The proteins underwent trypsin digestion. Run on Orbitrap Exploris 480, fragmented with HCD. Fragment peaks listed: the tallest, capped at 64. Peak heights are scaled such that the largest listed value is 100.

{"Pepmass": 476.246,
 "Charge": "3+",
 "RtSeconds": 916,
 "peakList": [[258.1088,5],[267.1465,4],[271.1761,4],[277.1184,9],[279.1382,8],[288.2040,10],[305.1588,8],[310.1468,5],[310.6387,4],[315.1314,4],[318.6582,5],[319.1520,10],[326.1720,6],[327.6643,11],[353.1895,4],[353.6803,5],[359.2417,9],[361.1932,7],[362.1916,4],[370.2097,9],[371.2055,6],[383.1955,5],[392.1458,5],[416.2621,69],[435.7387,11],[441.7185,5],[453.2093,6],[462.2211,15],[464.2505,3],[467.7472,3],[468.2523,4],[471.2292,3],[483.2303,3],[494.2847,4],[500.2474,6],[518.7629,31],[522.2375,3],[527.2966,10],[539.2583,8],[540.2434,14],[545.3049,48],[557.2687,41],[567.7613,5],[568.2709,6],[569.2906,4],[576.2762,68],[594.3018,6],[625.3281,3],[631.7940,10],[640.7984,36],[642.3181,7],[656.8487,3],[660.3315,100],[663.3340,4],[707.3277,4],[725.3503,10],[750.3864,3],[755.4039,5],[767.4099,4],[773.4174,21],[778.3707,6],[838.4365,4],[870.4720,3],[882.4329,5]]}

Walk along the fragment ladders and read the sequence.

Precursor at m/z 476.246 and 3+, hence neutral mass 1425.716 Da.

In the y series, reading runs from the C-terminus and begins at water plus a proton (19.018):
y2 288.2040: +269.1862 = a gap that fits L/I + R (order open)
y3 359.2417: +71.0377 = A
y4 416.2621: +57.0204 = G
y5 545.3049: +129.0428 = E
y6 660.3315: +115.0266 = D
y7 773.4174: +113.0859 = L/I
y8 870.4720: +97.0546 = P
Gap from the last y ion to MH+: 556.25 = unidentified residues

b ions read from the N-terminal end; the starting point is a proton (1.007):
b 371.2055: +370.1982 = unidentified residues
b 500.2474: +129.0419 = E
b 557.2687: +57.0213 = G
b 767.4099: +210.1412 = a gap that fits L/I + P (order open)
b 882.4329: +115.0230 = D

That gives {370.1982}EGPLDEGA{269.1862}; these steps do not settle the rest. Mass does not tell L from I, so L stands for either.

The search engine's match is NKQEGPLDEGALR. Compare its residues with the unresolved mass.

NKQ accounts for the 370.1982 gap (calc. 370.196).
LR accounts for the 269.1862 gap (calc. 269.185).
Whole peptide: calculated 1425.721 Da, measured 1425.716.

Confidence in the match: 99%
Assignments: 660.3315 y6+ | 416.2621 y4+ | 545.3049 y5+ | 557.2687 b5+ | 773.4174 y7+ | 540.2434 b5-NH3+ | 435.7387 y8++ | 327.6643 b6++ | 288.2040 y2+ | 527.2966 y5-H2O+ | 319.1520 b6-NH3++ | 359.2417 y3+ | 539.2583 b5-H2O+ | 279.1382 b5++ | 642.3181 y6-H2O+ | 500.2474 b4+ | 371.2055 b3+ | 326.1720 int PLD | 755.4039 y7-H2O+ | 258.1088 int QE | 383.1955 int GPLD | 318.6582 b6-H2O++ | 882.4329 b8+ | 441.7185 b8++ | 315.1314 int QEG | 271.1761 y2-NH3+ | 767.4099 b7+ | 870.4720 y8+ | 464.2505 y9++ | 750.3864 b7-NH3+ | 656.8487 y12++